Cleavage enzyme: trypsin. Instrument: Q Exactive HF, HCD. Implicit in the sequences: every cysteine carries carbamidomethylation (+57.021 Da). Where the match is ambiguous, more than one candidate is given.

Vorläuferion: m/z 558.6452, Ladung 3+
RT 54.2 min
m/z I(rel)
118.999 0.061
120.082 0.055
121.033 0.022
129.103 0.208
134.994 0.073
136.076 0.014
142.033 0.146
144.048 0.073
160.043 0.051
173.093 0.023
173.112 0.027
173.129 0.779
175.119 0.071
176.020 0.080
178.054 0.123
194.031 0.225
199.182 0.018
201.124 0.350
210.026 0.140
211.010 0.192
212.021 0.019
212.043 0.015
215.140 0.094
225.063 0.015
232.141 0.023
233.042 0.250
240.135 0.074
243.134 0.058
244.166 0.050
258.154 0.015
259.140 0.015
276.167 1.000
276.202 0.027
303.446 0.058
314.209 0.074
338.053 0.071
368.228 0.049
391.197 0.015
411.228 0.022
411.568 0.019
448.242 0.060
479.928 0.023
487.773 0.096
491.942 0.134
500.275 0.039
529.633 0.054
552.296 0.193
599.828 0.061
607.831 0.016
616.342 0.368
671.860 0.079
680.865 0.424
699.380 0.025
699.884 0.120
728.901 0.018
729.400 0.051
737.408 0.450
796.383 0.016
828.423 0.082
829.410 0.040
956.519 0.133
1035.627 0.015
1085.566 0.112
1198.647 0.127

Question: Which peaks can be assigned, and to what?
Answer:
* 276.17 = y2+
* 173.13 = a2+
* 737.41 = y12++
* 680.87 = y11++
* 616.34 = y10++
* 201.12 = b2+
* 552.30 = y9++
* 491.94 = y12+++
* 699.88 = b12++
* 1085.57 = y9-H2O+
* 487.77 = y8++
* 215.14 = internal-LE-CO
* 671.86 = y11-H2O++
* 314.21 = b3+
* 175.12 = y1+
* 243.13 = internal-LE
* 529.63 = y13+++
* 729.40 = y6-H2O+
* 500.28 = internal-LEKE
* 607.83 = y10-NH3++
* 391.20 = y3+
* 258.15 = y2-H2O+
* 259.14 = y2-NH3+

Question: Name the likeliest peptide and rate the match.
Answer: {"SLLEKEINTVRDTR": "99%"}